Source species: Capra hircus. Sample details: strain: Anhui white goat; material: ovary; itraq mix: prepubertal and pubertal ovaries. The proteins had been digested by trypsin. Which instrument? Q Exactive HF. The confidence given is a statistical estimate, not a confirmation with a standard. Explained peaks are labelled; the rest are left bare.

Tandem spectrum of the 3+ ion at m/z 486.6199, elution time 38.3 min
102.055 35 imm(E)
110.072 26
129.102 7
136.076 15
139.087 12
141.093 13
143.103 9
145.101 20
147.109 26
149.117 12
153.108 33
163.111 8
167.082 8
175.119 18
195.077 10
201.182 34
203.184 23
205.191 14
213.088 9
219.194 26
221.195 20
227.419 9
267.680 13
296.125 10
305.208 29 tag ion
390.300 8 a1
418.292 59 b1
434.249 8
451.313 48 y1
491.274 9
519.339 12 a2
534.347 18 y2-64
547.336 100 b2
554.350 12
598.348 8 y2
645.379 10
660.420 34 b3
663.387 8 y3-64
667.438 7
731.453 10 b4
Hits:
  [iTRAQ8plex]-LELAEM[Oxidation]K[iTRAQ8plex], 99%
Explained intensity: 47% | Backbone bonds with an ion: 6 of 6 | Species: Capra hircus | Measured neutral mass: 1456.838 Da | Order not fixed by the main ion series: none